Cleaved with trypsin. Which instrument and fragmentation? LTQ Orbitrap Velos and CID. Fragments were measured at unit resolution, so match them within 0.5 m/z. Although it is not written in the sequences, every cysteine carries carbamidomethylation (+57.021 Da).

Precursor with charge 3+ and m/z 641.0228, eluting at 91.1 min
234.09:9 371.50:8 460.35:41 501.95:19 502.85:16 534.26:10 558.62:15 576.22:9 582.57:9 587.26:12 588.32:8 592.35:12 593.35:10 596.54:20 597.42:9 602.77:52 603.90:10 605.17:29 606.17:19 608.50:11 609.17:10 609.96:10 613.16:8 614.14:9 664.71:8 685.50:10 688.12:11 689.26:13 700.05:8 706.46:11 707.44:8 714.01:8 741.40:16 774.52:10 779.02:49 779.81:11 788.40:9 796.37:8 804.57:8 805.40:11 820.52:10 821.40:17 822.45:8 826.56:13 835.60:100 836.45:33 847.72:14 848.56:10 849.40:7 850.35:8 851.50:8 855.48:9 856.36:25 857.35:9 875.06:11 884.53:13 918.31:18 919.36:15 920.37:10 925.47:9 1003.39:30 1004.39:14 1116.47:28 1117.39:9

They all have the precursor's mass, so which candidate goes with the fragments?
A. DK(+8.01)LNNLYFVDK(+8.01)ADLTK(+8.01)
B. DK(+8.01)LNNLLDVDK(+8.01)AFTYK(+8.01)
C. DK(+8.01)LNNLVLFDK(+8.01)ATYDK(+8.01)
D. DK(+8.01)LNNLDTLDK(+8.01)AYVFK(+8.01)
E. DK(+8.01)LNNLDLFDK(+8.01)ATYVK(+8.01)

C
Matching b and y ions: 7 for A, 6 for B, 18 for C, 8 for D and 7 for E.

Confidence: high
Identified fragments: [(835.60, "y14²⁺"), (602.77, "y15³⁺"), (779.02, "y13²⁺"), (1003.39, "y8"), (605.17, "y5"), (1116.47, "y9"), (856.36, "y7"), (741.40, "y6"), (558.62, "y9²⁺"), (1004.39, "y8+i"), (689.26, "b6-NH3"), (826.56, "b14²⁺ or y14-H2O²⁺"), (608.50, "y10²⁺"), (875.06, "b15-H2O²⁺"), (805.40, "b7"), (534.26, "y4"), (1117.39, "y9+i"), (576.22, "b5-NH3"), (857.35, "y7+i"), (664.71, "y11²⁺")]